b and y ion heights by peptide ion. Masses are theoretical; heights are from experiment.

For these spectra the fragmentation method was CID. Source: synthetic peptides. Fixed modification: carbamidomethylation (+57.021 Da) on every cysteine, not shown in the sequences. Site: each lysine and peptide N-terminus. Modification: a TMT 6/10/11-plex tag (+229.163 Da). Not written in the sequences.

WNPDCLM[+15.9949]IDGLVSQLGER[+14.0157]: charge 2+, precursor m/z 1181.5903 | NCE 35
416.250 / 5 b1
530.292 / 11 b2
600.833 / 2 y11^2+
616.341 / 1 y5
627.345 / 1 b3
703.373 / 6 y6
742.372 / 34 b4
802.442 / 5 y7
810.908 / 1 y14^2+
868.421 / 1 y15^2+
902.403 / 5 b5
915.526 / 6 y8
916.948 / 3 y16^2+
972.547 / 100 y9
973.969 / 29 y17^2+
1015.487 / 9 b6
1087.574 / 10 y10
1162.522 / 4 b7
1200.658 / 5 y11
1275.606 / 4 b8
1347.694 / 4 y12
1390.633 / 40 b9
1447.655 / 1 b10
1460.778 / 4 y13
1560.739 / 3 b11
1620.808 / 13 y14
1659.807 / 4 b12
1746.839 / 1 b13
1832.888 / 12 y16
1946.931 / 5 y17
1987.982 / 1 b15

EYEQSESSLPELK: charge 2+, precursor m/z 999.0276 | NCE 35
359.213 / 7 b1
376.276 / 16 y1
489.360 / 22 y2
522.276 / 7 b2
618.402 / 2 y3
651.319 / 21 b3
715.455 / 100 y4
779.377 / 20 b4
828.539 / 14 y5
866.409 / 14 b5
915.571 / 11 y6
1002.603 / 2 y7
1082.484 / 12 b7
1131.646 / 7 y8
1169.516 / 19 b8
1218.678 / 15 y9
1282.600 / 36 b9
1346.736 / 9 y10
1379.653 / 1 b10
1475.779 / 4 y11
1508.695 / 11 b11
1621.779 / 7 b12
1638.842 / 7 y12

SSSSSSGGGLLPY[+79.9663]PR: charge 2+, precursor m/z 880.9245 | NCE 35
272.172 / 4 y2
317.202 / 3 b1
404.234 / 4 b2
491.266 / 5 b3
515.201 / 2 y3
578.298 / 6 b4
612.254 / 100 y4
665.330 / 7 b5
725.338 / 37 y5
752.362 / 8 b6
809.384 / 9 b7
838.422 / 7 y6
866.405 / 8 b8
895.444 / 9 y7
923.427 / 14 b9
952.465 / 8 y8
1009.487 / 14 y9
1036.511 / 49 b10
1096.519 / 7 y10
1149.595 / 88 b11
1183.551 / 5 y11
1246.648 / 1 b12
1270.583 / 4 y12
1357.615 / 4 y13
1444.647 / 5 y14
1489.677 / 6 b13
1586.730 / 1 b14

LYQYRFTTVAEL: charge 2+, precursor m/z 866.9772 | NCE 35
261.145 / 1 y2
332.182 / 3 y3
343.254 / 9 b1
431.250 / 24 y4
468.761 / 2 y8^2+
506.318 / 9 b2
532.298 / 2 y5
550.808 / 1 b6^2+
601.332 / 4 b7^2+
633.345 / 2 y6
634.376 / 19 b3
651.856 / 30 b8^2+
701.390 / 47 b9^2+
736.909 / 70 b10^2+
780.414 / 3 y7
797.440 / 6 b4
801.430 / 100 b11^2+
936.515 / 13 y8
953.541 / 8 b5
1099.578 / 8 y9
1100.609 / 5 b6
1201.657 / 4 b7
1227.637 / 7 y10
1302.704 / 7 b8
1390.700 / 18 y11
1401.773 / 6 b9
1472.810 / 6 b10